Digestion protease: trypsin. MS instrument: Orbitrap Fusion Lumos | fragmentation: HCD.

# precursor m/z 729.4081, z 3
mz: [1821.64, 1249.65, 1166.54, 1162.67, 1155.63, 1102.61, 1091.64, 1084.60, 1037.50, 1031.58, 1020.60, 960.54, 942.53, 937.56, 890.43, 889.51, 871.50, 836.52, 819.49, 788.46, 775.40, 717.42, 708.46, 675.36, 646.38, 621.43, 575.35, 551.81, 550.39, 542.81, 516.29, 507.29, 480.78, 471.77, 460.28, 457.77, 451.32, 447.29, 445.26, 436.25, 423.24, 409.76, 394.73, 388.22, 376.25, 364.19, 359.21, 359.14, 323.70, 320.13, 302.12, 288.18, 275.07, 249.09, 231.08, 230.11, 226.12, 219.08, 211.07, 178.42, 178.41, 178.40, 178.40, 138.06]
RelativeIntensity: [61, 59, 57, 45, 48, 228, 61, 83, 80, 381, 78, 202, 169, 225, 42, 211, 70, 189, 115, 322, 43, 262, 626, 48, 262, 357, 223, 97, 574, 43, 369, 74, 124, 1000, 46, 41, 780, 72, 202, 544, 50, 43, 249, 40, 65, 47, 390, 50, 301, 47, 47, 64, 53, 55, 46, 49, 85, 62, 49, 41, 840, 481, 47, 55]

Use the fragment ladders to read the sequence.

The precursor, m/z 729.4081 with charge state 3+, has neutral mass 2185.202 Da.

The y ladder begins at 19.018 (water plus a proton) and is read from the C-terminus:
y1 451.32: +432.30 = K(+304.21)
y2 550.39: +99.07 = V
y3 621.43: +71.04 = A
y4 708.46: +87.03 = S
y5 836.52: +128.06 = Q
y6 937.56: +101.04 = T
y7 1084.60: +147.04 = M(+15.99)
y8 1155.63: +71.03 = A
Spacing between the final y ion and MH+: 1030.58 = a stretch of undetermined residues

Reading the b ions from the N-terminus, with a proton (1.007) as the start:
b1 376.25: +375.24 = A with the terminal +304.21
b2 447.29: +71.04 = A
b3 575.35: +128.06 = Q
b4 646.38: +71.03 = A
b5 717.42: +71.04 = A
b6 788.46: +71.04 = A
b7 889.51: +101.05 = T
b8 960.54: +71.03 = A
b9 1031.58: +71.04 = A
b10 1102.61: +71.03 = A
b11 1249.65: +147.04 = M(+15.99)

The peptide matched here is [TMTpro]-AAQAAATAAAM[Oxidation]TQSAVK[TMTpro]; its mass is calculated as 2185.202 Da.

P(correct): 99%
Fragment matches: 451.32 y1, 550.39 y2, 621.43 y3, 708.46 y4, 836.52 y5, 937.56 y6, 1084.60 y7, 542.81 y7²⁺, 1155.63 y8, 376.25 b1, 447.29 b2, 575.35 b3, 646.38 b4, 717.42 b5, 788.46 b6, 889.51 b7, 960.54 b8, 1031.58 b9, 1102.61 b10, 1249.65 b11, 819.49 y5-NH3, 409.76 y5-H2O²⁺, 460.28 y6-H2O²⁺, 1020.60 y7-CH4SO, 1091.64 y8-CH4SO, 1162.67 y9-CH4SO, 871.50 b7-H2O, 942.53 b8-H2O, 219.08 int(AM[Oxidation]), 230.11 int(TQ), 231.08 int(M[Oxidation]T-H2O), 249.09 int(M[Oxidation]T), 302.12 int(AM[Oxidation]T-H2O), 320.13 int(AM[Oxidation]T)